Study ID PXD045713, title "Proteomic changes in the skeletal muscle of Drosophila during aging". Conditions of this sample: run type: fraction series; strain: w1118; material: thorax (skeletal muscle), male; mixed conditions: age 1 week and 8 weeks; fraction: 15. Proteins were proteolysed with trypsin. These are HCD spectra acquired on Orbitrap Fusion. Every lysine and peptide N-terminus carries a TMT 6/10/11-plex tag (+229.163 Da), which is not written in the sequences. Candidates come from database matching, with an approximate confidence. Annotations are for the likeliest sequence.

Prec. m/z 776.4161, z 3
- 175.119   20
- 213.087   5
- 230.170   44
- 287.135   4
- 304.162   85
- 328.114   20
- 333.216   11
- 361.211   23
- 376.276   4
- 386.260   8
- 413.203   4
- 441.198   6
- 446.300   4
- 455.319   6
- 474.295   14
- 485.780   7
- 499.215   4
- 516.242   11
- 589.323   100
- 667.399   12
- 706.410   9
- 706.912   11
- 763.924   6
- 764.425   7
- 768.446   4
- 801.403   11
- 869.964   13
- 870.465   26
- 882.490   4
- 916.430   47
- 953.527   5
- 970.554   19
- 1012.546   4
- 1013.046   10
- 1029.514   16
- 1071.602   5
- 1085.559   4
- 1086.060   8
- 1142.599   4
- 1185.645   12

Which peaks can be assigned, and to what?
[(175.12, "y1"), (304.16, "y2"), (516.24, "y4"), (970.55, "y6"), (485.78, "y6^2"), (1071.60, "y7"), (1185.65, "y8"), (706.41, "y10^2"), (763.92, "y11^2"), (869.96, "y13^2"), (361.21, "b1"), (474.30, "b2"), (589.32, "b3"), (801.40, "b5"), (916.43, "b6"), (1029.51, "b7"), (1142.60, "b8"), (1012.55, "b14^2"), (287.14, "y2-NH3"), (499.22, "y4-NH3"), (953.53, "y6-NH3"), (333.22, "a1"), (446.30, "a2"), (213.09, "internal DP"), (328.11, "internal DPD"), (441.20, "internal LDPD"), (455.32, "internal PK"), (667.40, "internal PKPD"), (230.17, "tag ion"), (706.91, "y10^2 iso1"), (764.43, "y11^2 iso1"), (870.47, "y13^2 iso1")]

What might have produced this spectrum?
MLDPDDLINTPKPDER (99%)